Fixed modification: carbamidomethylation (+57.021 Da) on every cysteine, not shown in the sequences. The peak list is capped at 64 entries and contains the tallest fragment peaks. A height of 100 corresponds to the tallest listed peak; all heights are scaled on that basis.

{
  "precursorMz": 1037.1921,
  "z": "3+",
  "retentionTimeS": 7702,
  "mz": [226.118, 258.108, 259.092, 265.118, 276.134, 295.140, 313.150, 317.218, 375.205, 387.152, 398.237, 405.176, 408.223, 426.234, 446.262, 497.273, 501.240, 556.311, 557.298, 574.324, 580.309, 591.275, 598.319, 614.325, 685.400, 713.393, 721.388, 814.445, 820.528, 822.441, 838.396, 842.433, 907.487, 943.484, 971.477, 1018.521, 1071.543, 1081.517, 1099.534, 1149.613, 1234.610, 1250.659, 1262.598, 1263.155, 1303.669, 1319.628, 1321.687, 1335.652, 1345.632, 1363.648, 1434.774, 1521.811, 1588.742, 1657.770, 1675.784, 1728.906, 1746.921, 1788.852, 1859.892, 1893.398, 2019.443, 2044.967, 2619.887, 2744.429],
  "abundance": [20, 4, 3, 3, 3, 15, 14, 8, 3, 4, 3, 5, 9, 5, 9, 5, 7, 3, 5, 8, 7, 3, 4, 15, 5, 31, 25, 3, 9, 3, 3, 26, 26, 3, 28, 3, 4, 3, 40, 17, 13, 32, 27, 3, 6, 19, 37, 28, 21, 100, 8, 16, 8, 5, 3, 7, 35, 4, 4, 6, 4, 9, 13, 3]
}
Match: RTNEIVEEQYTPQSLATLESVFQELGK
Chance of being right: 99%
Elemental formula: C136H217N35O48
Calculated monoisotopic mass: 3108.5615 Da
Mass error: -2.3 ppm
Matched intensity: 88%
Precursor neutral mass: 3108.554 Da
Order not shown by the fragments: R1-E4, P12-Q13, L18-E19, S20-V21, L25-K27
Annotation:
mz,ion
317.22,y3
446.26,y4
574.32,y5
721.39,y6
907.49,y8
1149.61,y10
1250.66,y11
1321.69,y12
1434.77,y13
1521.81,y14
1746.92,y16
501.24,b4
614.33,b5
713.39,b6
842.43,b7
971.48,b8
1099.53,b9
1262.60,b10
1363.65,b11
1588.74,b13
1675.78,b14
838.40,b14^2
1788.85,b15
1859.89,b16
556.31,y5-H2O
557.30,y5-NH3
1018.52,y9-H2O
1728.91,y16-H2O
1081.52,b9-H2O
1345.63,b11-H2O
1657.77,b14-H2O
685.40,a6
814.45,a7
943.48,a8
1071.54,a9
1234.61,a10
1335.65,a11
226.12,internal-PQ
258.11,internal-EQ
259.09,internal-EE
265.12,internal-YT
276.13,internal-FQ
295.14,internal-PQS-H2O
313.15,internal-PQS
387.15,internal-EEQ
405.18,internal-FQE
426.23,internal-PQSL
497.27,internal-PQSLA
598.32,internal-PQSLAT

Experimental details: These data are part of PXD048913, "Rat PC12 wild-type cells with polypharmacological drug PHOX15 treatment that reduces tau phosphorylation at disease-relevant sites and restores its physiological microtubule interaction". In terms of species, the sample is from Rattus norvegicus. Proteins were subjected to digestion with trypsin. Acquisition was done on Q Exactive.